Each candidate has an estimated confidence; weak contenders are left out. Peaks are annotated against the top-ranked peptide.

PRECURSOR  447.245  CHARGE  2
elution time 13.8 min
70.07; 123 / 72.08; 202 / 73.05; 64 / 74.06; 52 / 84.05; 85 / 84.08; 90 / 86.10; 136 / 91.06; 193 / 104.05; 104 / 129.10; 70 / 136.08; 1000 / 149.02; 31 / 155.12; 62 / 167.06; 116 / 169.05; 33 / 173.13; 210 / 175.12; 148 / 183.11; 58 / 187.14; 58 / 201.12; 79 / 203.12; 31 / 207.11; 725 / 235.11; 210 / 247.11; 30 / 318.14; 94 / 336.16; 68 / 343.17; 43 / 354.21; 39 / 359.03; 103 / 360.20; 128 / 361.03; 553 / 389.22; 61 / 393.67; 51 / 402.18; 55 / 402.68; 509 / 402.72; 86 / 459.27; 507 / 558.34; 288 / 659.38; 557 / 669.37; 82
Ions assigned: 175.12 y1; 360.20 y3; 459.27 y4; 558.34 y5; 659.38 y6; 235.11 b2; 336.16 b3; 343.17 y3-17; 402.72 y7-18(2+); 318.14 b3-18; 207.11 a2; 173.13 int TV-28; 183.11 int TV-18; 201.12 int TV; 72.08 imm(V); 74.06 imm(T); 136.08 imm(Y)
First choice: AYTVVNAR
Probability: 99%
Other contenders: -
Molecular formula: C39H64N12O12 | Calculated monoisotopic mass: 892.4767 Da | Bond coverage: 5 of 7 | From protein: TonB-dependent receptor (MXAN_6044, Q1CZJ4) | Neutral mass: 892.475 Da | Residues whose order the peaks leave open: A1-Y2, N6-A7

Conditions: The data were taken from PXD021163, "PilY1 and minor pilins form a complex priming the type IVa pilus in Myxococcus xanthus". Organism of origin: Myxococcus xanthus DK 1622. Sample conditions: strain: DK1622 derivative. Protease used: trypsin. These spectra were measured on Q Exactive.